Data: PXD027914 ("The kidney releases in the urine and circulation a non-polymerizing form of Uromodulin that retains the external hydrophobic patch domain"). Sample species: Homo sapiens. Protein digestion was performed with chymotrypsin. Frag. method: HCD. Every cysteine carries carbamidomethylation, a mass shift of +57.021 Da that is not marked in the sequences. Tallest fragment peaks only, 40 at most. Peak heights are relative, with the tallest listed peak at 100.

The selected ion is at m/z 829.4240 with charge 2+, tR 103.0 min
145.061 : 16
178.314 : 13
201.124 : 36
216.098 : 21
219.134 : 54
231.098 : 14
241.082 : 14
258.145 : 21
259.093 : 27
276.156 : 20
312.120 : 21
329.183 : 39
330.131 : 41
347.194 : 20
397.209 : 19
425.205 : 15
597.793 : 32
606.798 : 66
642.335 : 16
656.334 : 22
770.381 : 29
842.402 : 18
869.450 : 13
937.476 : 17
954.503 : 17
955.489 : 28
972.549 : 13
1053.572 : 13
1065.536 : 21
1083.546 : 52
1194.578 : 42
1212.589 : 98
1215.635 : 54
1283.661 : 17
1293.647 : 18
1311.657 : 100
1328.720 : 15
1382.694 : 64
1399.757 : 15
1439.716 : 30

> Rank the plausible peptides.
EEAINERIQEVAGSL - 0.99

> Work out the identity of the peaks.
145.06 int GS, 201.12 y2-H2O, 216.10 int AGS, 219.13 y2, 231.10 a2, 241.08 b2-H2O, 258.15 y3-H2O, 259.09 b2, 276.16 y3, 312.12 b3-H2O, 329.18 y4-H2O, 330.13 b3, 347.19 y4, 425.21 b4-H2O, 597.79 b10-H2O++, 606.80 b10++, 656.33 b11++, 842.40 b7, 937.48 b8-H2O, 955.49 b8, 972.55 y9, 1065.54 b9-H2O, 1083.55 b9, 1194.58 b10-H2O, 1212.59 b10, 1215.64 y11, 1283.66 a11, 1293.65 b11-H2O, 1311.66 b11, 1328.72 y12, 1382.69 b12, 1399.76 y13, 1439.72 b13

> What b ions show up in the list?
b2, b3, b7, b8, b9, b10, b11, b12 and b13.